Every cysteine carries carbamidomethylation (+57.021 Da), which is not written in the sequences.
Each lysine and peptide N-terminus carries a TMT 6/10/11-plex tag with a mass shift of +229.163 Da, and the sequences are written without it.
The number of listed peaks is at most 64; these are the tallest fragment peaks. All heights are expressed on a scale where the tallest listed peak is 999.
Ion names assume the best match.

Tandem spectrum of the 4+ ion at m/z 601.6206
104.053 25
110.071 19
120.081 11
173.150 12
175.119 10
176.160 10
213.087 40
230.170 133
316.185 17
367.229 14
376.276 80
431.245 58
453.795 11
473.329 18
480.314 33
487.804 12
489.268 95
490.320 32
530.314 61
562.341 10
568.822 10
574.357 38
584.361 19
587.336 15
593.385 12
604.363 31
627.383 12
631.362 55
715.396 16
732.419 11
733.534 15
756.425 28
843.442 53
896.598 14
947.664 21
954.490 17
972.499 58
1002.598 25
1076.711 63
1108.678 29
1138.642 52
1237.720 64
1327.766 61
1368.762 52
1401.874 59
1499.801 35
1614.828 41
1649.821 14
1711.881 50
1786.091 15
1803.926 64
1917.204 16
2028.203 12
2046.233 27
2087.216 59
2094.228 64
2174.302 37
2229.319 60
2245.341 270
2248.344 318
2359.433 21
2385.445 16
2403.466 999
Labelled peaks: precursor (2403.466); whole tag (230.170); y1 (376.276); y5 (1076.711); b8 (1327.766); y8 (1401.874); y12 (2046.233); b5 (1002.598); y4 (947.664); y11 (1917.204); y2 (733.534); b12 (2028.203)
Rank 1: QETGKPLDETLKK, probability 85%; something unlisted, probability 15%
Precursor mass error: -1.0 ppm; Explained intensity: 41%; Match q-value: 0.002; Neutral mass: 2402.453 Da; Peptide ends: one end was not made by the enzyme; Residues the ladder does not order: T3-K5, P6-D8, T10-L11

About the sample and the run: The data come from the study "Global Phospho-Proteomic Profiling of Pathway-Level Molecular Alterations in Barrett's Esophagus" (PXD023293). The sample is from Homo sapiens. Experimental condition: material: esophageal biopsy; multiplexed: Barrett's esophagus, paired adjacent normal and non-Barrett's control biopsies. The protease here was trypsin. The peptides were measured on Q Exactive HF-X. Fragments with a clear isotope pattern were recalculated as singly charged ions.